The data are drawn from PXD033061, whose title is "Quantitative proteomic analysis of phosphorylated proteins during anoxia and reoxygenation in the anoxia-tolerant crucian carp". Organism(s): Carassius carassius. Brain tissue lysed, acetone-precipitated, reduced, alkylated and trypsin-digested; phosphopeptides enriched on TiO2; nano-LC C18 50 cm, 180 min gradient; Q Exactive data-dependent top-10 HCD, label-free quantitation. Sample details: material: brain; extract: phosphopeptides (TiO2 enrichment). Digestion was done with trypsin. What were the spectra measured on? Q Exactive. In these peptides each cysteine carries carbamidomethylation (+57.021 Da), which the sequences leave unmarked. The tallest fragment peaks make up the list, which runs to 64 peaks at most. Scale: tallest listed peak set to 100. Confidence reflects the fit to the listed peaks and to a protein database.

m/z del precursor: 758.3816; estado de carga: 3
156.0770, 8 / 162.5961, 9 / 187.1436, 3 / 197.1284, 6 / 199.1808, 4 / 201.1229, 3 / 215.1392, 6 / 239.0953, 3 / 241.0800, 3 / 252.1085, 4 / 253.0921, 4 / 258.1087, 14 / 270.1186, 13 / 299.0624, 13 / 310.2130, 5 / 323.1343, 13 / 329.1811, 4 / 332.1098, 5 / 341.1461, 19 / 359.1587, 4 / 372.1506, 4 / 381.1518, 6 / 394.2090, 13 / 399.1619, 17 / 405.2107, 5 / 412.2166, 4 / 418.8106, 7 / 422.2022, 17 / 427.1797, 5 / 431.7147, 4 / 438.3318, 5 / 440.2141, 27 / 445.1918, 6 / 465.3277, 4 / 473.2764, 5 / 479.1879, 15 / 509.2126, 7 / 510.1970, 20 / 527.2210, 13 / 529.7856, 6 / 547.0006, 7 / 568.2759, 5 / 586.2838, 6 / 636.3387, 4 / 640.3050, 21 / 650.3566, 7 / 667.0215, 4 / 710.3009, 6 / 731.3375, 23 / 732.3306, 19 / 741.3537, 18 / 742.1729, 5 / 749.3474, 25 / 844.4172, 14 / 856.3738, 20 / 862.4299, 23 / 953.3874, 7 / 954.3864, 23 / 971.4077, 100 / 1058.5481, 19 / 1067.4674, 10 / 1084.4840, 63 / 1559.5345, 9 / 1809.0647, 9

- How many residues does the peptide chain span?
  It contains 19 residues.

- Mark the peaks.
  y1 +H (156.0770), y2 +N (270.1186), y3 +E (399.1619), y4 +Q (527.2210), y5 +L (640.3050), y6 +T (741.3537), y7 +D (856.3738), y8 +D (971.4077), y9 +I (1084.4840), b2 +EQ (258.1087), b3 +T (359.1587), b5 +VQ (586.2838), b6 +Y (749.3474), b7 +I (862.4299), y2-H2O (252.1085), y2-NH3 (253.0921), y3-H2O (381.1518), y4-H2O (509.2126), y4-NH3 (510.1970), y8-H2O (953.3874), y8-NH3 (954.3864), y9-NH3 (1067.4674), b2-NH3 (241.0800), b3-H2O (341.1461), b4-H2O (440.2141), b5-H2O (568.2759), b6-H2O (731.3375), b9-H2O (1058.5481), int LT-CO (187.1436), int LT-H2O (197.1284), int TV (201.1229), int LT (215.1392), int QTV (329.1811), int DDT (332.1098), int QEN (372.1506), int QYI (405.2107), int IDDT (445.1918)

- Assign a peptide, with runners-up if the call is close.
  EQTVQYILTLIDDTLQENH, probability 99%

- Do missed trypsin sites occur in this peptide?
  There are none.

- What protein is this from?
  V-type proton ATPase subunit H (LOC113045731, A0A6P6JQI7, Carassius auratus), residues 83 to 101 (shared; other genes: 2).